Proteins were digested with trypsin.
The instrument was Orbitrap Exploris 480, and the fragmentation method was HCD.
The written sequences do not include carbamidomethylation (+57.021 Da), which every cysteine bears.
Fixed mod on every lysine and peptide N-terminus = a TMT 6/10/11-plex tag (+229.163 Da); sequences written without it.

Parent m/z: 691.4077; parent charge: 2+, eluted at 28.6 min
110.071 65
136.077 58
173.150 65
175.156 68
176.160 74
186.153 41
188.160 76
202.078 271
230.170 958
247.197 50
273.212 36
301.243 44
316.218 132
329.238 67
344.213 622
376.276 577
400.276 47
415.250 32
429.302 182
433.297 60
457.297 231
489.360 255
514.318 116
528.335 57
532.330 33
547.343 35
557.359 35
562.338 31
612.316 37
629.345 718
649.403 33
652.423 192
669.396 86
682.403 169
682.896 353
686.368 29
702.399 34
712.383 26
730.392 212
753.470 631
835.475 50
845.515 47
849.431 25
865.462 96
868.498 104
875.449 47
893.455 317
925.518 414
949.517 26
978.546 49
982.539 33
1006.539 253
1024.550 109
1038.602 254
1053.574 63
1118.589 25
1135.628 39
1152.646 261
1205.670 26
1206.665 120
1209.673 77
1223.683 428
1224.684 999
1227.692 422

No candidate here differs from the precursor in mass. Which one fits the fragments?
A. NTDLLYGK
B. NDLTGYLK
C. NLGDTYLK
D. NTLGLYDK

C, i.e. NLGDTYLK.

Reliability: 0.99
Fragment ions: {"136.077": "imm Y", "230.170": "cleaved tag", "316.218": "a1", "344.213": "b1", "376.276": "y1", "429.302": "a2", "457.297": "b2", "489.360": "y2", "514.318": "b3", "612.316": "b4-NH3", "629.345": "b4", "652.423": "y3", "682.403": "precursor-H2O++", "682.896": "precursor-NH3++", "702.399": "a5", "712.383": "b5-H2O", "730.392": "b5", "753.470": "y4", "865.462": "a6", "868.498": "y5", "875.449": "b6-H2O", "893.455": "b6", "925.518": "y6", "978.546": "a7", "1006.539": "b7", "1038.602": "y7"}